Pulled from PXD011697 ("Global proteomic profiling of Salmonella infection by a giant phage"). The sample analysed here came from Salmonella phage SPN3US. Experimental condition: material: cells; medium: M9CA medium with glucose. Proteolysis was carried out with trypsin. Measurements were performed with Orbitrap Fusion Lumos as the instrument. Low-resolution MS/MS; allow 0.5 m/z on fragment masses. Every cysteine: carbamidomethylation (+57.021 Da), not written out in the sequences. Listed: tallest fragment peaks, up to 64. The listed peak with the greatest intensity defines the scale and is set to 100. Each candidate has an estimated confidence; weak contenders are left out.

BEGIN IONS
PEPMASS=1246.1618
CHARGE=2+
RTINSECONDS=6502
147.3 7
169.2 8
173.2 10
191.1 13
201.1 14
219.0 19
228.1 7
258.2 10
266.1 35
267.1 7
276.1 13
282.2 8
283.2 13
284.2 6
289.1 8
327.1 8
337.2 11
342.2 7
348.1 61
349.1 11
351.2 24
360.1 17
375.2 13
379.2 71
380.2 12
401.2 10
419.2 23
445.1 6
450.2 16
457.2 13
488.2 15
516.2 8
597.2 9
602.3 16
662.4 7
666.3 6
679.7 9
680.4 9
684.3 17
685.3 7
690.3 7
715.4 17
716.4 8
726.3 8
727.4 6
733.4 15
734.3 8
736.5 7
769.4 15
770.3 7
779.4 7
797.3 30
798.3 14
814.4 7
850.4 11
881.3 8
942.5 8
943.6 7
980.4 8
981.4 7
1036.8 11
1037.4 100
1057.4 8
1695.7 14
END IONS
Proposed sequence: SIM(ox)APPALPTLYYDQVLNLVEK (confident, 99%)
Molecular formula: C115H183N25O34S
Theoretical neutral mass: 2490.3080 Da
Precursor error: +0.4 ppm
Intensity explained: 48%
Protein: Uncharacterized protein (SPN3US_0074, G5DEG7)
Protein positions: 58-79
Assigned peaks:
ion	m/z
y1	147.3
y2	276.1
y3	375.2
y4	488.2
y5	602.3
y6	715.4
y7	814.4
y8	942.5
y9	1057.4
y18++	1037.4
b2	201.1
b3	348.1
b4	419.2
b5	516.2
b7	684.3
b8	797.3
y2-H2O	258.2
b4-H2O	401.2
b7-H2O	666.3
b8-H2O	779.4
a2	173.2
a8	769.4
b7 iso1	685.3
y6 iso1	716.4
b8 iso1	798.3